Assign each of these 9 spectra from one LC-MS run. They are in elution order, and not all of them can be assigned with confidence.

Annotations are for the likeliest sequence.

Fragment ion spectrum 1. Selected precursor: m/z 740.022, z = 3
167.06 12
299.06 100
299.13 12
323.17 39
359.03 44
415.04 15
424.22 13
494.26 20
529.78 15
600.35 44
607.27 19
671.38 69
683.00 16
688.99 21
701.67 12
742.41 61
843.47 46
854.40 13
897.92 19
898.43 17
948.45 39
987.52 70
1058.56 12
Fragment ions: 600.35 [y5]; 671.38 [y6 +A]; 742.41 [y7 +A]; 843.47 [y8 +T]; 987.52 [y10 +GS]; 494.26 [y10(2+)]; 1058.56 [y11 +A]; 529.78 [y11(2+)]; 854.40 [y18(2+)]; 897.92 [y19(2+) +S]; 948.45 [y20(2+) +T]; 323.17 [b4]; 424.22 [b5 +T]
Assignment: PGPATSSTSGSETAGSTAAAERPK (confidence 90%)

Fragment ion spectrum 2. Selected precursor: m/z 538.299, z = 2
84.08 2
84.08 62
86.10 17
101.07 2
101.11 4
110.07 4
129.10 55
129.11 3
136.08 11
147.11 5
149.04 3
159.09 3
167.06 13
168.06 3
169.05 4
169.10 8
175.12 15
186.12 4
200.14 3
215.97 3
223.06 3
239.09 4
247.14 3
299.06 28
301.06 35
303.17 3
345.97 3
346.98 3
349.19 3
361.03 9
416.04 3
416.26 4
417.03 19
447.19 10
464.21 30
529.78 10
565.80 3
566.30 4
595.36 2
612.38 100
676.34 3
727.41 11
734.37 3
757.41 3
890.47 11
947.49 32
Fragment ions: 175.12 [y1 +R]; 303.17 [y3 +GA]; 416.26 [y4 +L]; 612.38 [y6 +PV]; 727.41 [y7 +D]; 890.47 [y8 +Y]; 947.49 [y9 +G]; 186.12 [b2 +KG]; 349.19 [b3 +Y]; 464.21 [b4 +D]; 595.36 [y6-NH3]; 169.10 [b2-NH3]; 447.19 [b4-NH3]; 101.11 [a1]; 529.78 [p-NH3(2+)]; 84.08 [immonium K-NH3]; 86.10 [immonium L/I]; 129.11 [immonium R]; 136.08 [immonium Y]
Assignment: KGYDPVLGAR (confidence 99%)

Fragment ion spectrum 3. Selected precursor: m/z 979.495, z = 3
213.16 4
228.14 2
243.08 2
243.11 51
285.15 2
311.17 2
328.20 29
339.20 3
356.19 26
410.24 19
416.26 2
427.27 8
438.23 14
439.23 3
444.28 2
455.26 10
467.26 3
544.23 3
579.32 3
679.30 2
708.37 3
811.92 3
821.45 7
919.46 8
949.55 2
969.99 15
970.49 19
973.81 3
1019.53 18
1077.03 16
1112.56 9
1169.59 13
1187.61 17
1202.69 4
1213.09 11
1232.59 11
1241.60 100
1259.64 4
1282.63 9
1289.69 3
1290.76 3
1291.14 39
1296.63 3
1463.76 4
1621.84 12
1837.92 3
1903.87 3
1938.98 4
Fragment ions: -
Assignment: unidentified

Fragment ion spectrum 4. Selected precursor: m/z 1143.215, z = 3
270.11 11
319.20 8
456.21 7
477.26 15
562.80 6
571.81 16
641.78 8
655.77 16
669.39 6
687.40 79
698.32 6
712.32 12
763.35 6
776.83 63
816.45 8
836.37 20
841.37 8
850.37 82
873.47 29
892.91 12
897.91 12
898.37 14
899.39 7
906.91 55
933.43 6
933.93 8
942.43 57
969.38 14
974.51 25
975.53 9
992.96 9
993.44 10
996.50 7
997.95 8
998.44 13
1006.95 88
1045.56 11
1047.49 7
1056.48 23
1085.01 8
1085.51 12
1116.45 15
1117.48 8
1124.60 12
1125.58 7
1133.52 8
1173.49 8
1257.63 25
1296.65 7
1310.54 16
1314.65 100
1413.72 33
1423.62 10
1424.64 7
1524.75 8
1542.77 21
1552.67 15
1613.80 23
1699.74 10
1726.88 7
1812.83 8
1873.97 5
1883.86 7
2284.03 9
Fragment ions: 319.20 [y3 +TAK]; 477.26 [y5 +GT]; 687.40 [y7 +PL]; 816.45 [y8 +E]; 873.47 [y9 +G]; 974.51 [y10 +T]; 1045.56 [y11 +A]; 571.81 [y12(2+) +P]; 1257.63 [y13 +D]; 1314.65 [y14 +G]; 1413.72 [y15 +V]; 1542.77 [y16 +E]; 1613.80 [y17 +A]; 1726.88 [y18 +L]; 1873.97 [y19 +F]; 969.38 [b10]; 1116.45 [b11 +F]; 1173.49 [b12 +G]; 1310.54 [b13 +H]; 655.77 [b13(2+)]; 1423.62 [b14 +L]; 712.32 [b14(2+)]; 1552.67 [b15 +E]; 776.83 [b15(2+)]; 1699.74 [b16 +F]; 850.37 [b16(2+)]; 1812.83 [b17 +L]; 906.91 [b17(2+)]; 1883.86 [b18 +A]; 942.43 [b18(2+)]; 1006.95 [b19(2+) +E]; 1056.48 [b20(2+) +V]; 1085.01 [b21(2+) +G]; 2284.03 [b22 +D]; 669.39 [y7-H2O]; 1124.60 [y12-H2O]; 1125.58 [y12-NH3]; 562.80 [y12-H2O(2+)]; 1296.65 [y14-H2O]; 1524.75 [y16-H2O]; 270.11 [b3-H2O]; 841.37 [b16-H2O(2+)]; 897.91 [b17-H2O(2+)]; 933.43 [b18-H2O(2+)]; 997.95 [b19-H2O(2+)]; 1047.49 [b20-H2O(2+)]; 1133.52 [b22-H2O(2+)]; 456.21 [internal PATGE]; 933.93 [b18-H2O(2+) M+1]; 1085.51 [b21(2+) M+1]
Assignment: DTAEGETGHAFGHLEFLAEVGDPATGEPLGTTAK isolated at M+2 (confidence 99%)

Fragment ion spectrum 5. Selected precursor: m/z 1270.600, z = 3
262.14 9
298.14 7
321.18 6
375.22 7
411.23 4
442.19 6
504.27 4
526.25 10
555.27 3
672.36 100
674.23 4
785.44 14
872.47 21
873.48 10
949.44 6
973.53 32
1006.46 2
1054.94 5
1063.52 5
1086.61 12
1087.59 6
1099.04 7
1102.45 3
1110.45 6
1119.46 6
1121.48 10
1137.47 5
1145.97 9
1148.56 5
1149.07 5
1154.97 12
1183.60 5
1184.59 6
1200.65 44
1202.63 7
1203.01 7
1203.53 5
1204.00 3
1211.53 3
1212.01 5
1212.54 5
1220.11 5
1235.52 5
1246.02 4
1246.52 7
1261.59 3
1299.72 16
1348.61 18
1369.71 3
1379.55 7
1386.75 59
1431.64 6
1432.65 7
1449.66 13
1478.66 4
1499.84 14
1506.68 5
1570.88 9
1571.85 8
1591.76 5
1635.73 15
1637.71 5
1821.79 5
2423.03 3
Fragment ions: 262.14 [y2 +DK]; 375.22 [y3 +I]; 504.27 [y4 +E]; 672.36 [y6 +PA]; 785.44 [y7 +L]; 872.47 [y8 +S]; 973.53 [y9 +T]; 1086.61 [y10 +L]; 1200.65 [y11 +N]; 1299.72 [y12 +V]; 1386.75 [y13 +S]; 1499.84 [y14 +I]; 1570.88 [y15 +A]; 442.19 [b5]; 555.27 [b6 +I]; 949.44 [b9 +EHQ]; 1006.46 [b10 +G]; 1121.48 [b11 +D]; 1235.52 [b12 +N]; 1348.61 [b13 +L]; 1449.66 [b14 +T]; 1506.68 [b15 +G]; 1635.73 [b16 +E]; 1821.79 [b18 +GE]; 1054.94 [b21(2+) +GDD]; 1119.46 [b22(2+) +E]; 1154.97 [b23(2+) +A]; 1211.53 [b24(2+) +I]; 1369.71 [y13-NH3]; 1431.64 [b14-H2O]; 1432.65 [b14-NH3]; 1110.45 [b22-H2O(2+)]; 1145.97 [b23-H2O(2+)]; 1203.01 [b24-NH3(2+)]; 1246.02 [b25-H2O(2+)]; 1246.52 [b25-NH3(2+)]; 298.14 [internal PAE]; 411.23 [internal LPAE]; 526.25 [internal PAEID]
Assignment: SPEGAIEHQGDNLTGEGEGDDEAISVNLTSLPAEIDK isolated at M+2 (confidence 99%)

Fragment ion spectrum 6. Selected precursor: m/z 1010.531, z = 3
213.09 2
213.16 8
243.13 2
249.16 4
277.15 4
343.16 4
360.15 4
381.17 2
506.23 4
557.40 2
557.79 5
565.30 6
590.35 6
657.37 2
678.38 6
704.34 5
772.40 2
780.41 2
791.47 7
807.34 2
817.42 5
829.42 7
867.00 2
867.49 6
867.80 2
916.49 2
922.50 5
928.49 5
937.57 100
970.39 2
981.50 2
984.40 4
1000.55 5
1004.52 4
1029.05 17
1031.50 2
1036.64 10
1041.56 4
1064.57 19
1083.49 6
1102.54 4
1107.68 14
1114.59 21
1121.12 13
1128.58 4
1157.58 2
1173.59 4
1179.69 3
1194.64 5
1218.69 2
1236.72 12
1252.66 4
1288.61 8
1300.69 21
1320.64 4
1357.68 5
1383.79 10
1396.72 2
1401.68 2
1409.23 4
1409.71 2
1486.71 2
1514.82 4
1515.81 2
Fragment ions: 1179.69 [y10]; 590.35 [y10(2+)]; 922.50 [y16(2+)]; 1000.55 [y18(2+) +GV]; 1029.05 [y19(2+) +G]; 1064.57 [y20(2+) +A]; 1121.12 [y21(2+) +L]; 1194.64 [y22(2+) +F]; 1300.69 [y24(2+) +PD]; 213.16 [b2 +VL]; 1004.52 [p-NH3(3+)]; 360.15 [internal PDF]
Assignment: VLTDPDFLAGGVTTSFIDERPELLLPGR isolated at M+1 (confidence 90%)

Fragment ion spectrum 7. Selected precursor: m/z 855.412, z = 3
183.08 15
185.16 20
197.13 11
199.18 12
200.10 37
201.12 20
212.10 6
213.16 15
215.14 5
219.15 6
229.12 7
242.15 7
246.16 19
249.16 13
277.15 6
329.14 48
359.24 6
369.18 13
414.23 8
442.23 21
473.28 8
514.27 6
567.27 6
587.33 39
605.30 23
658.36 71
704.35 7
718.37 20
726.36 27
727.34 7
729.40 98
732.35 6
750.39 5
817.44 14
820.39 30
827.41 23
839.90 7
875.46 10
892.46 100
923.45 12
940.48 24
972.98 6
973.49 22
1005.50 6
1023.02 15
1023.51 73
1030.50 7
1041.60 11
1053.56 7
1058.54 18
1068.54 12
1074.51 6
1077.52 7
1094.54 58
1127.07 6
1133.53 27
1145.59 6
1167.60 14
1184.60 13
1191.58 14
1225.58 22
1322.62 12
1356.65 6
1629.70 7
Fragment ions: 246.16 [y2 +AR]; 359.24 [y3 +I]; 473.28 [y4 +N]; 587.33 [y5 +N]; 658.36 [y6 +A]; 729.40 [y7 +A]; 892.46 [y8 +Y]; 1023.51 [y9 +M]; 1094.54 [y10 +A]; 1225.58 [y11 +M]; 200.10 [b2 +AQ]; 329.14 [b3 +E]; 442.23 [b4 +I]; 605.30 [b5 +Y]; 718.37 [b6 +I]; 817.44 [b7 +V]; 1191.58 [b11]; 1077.52 [y10-NH3]; 183.08 [b2-NH3]; 414.23 [a4]; 185.16 [internal IV-CO]; 201.12 [internal VT]; 213.16 [internal IV]; 249.16 [internal IY-CO]; 277.15 [internal IY]
Assignment: AQEIYIVTSGEM[Oxidation]MAMYAANNIAR isolated at M+1 (confidence 75%); alternatively AQEIYIVTSGEMM[Oxidation]AMYAANNIAR isolated at M+1 (confidence 20%)

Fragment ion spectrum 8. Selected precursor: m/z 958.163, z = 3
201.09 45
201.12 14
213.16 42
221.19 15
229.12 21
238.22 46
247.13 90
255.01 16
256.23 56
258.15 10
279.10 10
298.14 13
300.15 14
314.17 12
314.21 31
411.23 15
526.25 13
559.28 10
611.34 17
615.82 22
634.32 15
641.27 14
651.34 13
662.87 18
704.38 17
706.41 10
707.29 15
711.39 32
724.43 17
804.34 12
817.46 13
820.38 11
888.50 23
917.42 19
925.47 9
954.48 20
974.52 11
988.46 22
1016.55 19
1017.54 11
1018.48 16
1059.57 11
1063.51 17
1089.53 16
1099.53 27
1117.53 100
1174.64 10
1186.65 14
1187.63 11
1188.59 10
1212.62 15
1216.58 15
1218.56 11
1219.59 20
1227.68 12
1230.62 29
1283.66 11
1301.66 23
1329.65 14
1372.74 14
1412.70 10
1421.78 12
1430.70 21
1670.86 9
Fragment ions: 704.38 [y6]; 817.46 [y7 +L]; 888.50 [y8 +A]; 1016.55 [y9 +Q]; 1186.65 [y11 +GL]; 1372.74 [y13 +GE]; 258.15 [b3 +SGL]
Assignment: SGLQPDVYAQQLAQGEGLQALMADVLR isolated at M+1 (confidence 85%); alternatively another sequence or form (confidence 15%)

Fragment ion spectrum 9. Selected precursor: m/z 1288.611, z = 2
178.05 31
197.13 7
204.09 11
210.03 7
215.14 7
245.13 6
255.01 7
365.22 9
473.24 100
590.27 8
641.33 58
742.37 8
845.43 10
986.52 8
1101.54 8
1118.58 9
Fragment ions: 473.24 [y6]; 641.33 [y8 +PA]; 742.37 [y9 +T]; 1101.54 [y14]; 590.27 [b5]; 845.43 [b8 +IAA]; 197.13 [internal PV]; 365.22 [internal PAPV]
Assignment: LVDDFIAALDNSAEGAGSSTPAPVGSGG isolated at M+1 (confidence 55%); alternatively LVDDFIAALDN[Deamidated]SAEGAGSSTPAPVGSGG (confidence 5%); alternatively another sequence or form (confidence 40%)

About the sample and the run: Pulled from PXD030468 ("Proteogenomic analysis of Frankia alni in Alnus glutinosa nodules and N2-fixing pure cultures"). The analysed material came from Frankia alni. Proteogenomic comparison of the nitrogen-fixing actinobacterium Frankia alni in symbiosis (Alnus glutinosa root nodules, 21 days after inoculation) with nitrogen-replete pure cultures grown on propionate and ammonium. Proteins were quantified by spectral counting to find those more or less abundant in nodules. Pellets lysed in LDS buffer with bead-beating, short SDS-PAGE, single-band in-gel reduction, iodoacetamide alkylation and trypsin digestion. NanoLC C18 60 min gradient on a Q Exactive HF, Top20 data-dependent acquisition, spectral counting. Sample details: strain: ACN14a. The enzyme used for digestion was trypsin. Instrument: Q Exactive HF.